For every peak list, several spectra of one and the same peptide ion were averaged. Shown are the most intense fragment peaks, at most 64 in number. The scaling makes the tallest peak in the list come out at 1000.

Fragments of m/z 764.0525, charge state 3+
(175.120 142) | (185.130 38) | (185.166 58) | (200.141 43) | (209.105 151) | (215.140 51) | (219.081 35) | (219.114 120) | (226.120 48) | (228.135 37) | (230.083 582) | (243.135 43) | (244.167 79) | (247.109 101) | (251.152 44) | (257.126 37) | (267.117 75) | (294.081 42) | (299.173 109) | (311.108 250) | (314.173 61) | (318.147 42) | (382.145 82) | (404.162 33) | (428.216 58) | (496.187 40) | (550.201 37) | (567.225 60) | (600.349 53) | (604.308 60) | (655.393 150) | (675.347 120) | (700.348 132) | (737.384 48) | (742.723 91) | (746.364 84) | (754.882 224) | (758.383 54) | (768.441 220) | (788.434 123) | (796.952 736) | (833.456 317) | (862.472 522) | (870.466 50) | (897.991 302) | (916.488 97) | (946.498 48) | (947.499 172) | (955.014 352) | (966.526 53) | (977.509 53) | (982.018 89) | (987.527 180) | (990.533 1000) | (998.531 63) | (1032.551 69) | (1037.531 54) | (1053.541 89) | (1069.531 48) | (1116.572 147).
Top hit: YM(ox)ANAMGPEGVRVNAISAGPIR
Confidence: strong, 90%
PTMs: oxidation on M2
Explained intensity: 58%
Bonds covered: 9 of 21
From protein: Enoyl-[acyl-carrier-protein] reductase [NADH] FabI (fabI, P0AEK4)
Position in protein: 172-193
Residues the ladder does not order: Y1-M2, P8-E9, G10-I16, S17-I21
Peaks accounted for: y1 (175.120) | int(AI) (185.130) | int(M(ox)A) (219.081) | int(AGP) (226.120) | b2-CH4SO (247.109) | int(ANA) (257.126) | int(NAI) (299.173) | b2 (311.108) | b3-CH4SO (318.147) | b3 (382.145) | int(M(ox)ANA) (404.162) | b4 (496.187) | b5-NH3 (550.201) | b5 (567.225) | y6 (600.349) | y13++ (655.393) | precursor-CH4SO+++ (742.723) | precursor-NH3+++ (758.383) | y15++ (768.441) | y16-NH3++ (788.434) | y16++ (796.952) | y17++ (862.472) | y18++ (897.991) | y19-NH3++ (946.498) | y19++ (955.014) | y20-NH3++ (982.018) | y20++ (990.533)

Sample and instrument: The sample was taken from Escherichia coli. The technique used to fragment the peptides was HCD.